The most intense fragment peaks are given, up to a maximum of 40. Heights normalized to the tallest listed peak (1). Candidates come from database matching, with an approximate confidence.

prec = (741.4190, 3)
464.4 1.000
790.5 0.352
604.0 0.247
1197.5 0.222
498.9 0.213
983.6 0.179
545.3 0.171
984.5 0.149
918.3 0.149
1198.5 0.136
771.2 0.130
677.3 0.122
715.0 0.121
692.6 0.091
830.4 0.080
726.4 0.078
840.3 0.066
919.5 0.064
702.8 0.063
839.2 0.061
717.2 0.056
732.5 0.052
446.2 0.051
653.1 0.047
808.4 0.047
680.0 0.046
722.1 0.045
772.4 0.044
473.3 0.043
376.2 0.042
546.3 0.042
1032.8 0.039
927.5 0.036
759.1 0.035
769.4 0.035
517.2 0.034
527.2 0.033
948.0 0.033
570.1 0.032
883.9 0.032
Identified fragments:
376.2 y1+
446.2 b2+
464.4 y4++
498.9 y5-H3PO4++ or b7-H2O++
517.2 a3+
545.3 b3+
546.3 b3+ M+1
604.0 y7-H3PO4++ or y6++
653.1 y7++
677.3 y8-H3PO4++
726.4 y8++
771.2 b5+
772.4 b5+ M+1
790.5 y10-H3PO4++ or y9++
918.3 b6+
927.5 y4+
1197.5 b9-H3PO4+
1198.5 b9-H3PO4+ M+1
First choice: [+229.1629]-ESVPEFPLS[+79.9663]PPK[+229.1629]K[+229.1629]
How sure: secure, 99%
Competing matches: none
Modifications: a TMT 6/10/11-plex tag on the N-terminus, phosphorylation on S9, a TMT 6/10/11-plex tag on K12 and a TMT 6/10/11-plex tag on K13 | Precursor error: -0.7 ppm | Matched intensity: 69% | From protein: Stathmin (STMN1, P16949) | Position in protein: 30-42 | Protein's organism: Homo sapiens | Order not shown by the fragments: E1-S2, P4-E5, P7-S9, P10-K12

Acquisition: Species: Homo sapiens. The sample: strain: HEK293T; material: cells; extract: phosphopeptide enrichment (Fe-NTA); fraction: 1. Proteins were digested with trypsin. The instrument was Orbitrap Fusion Lumos, and the fragmentation method was CID. MS2 resolution: low (0.5 m/z tolerance).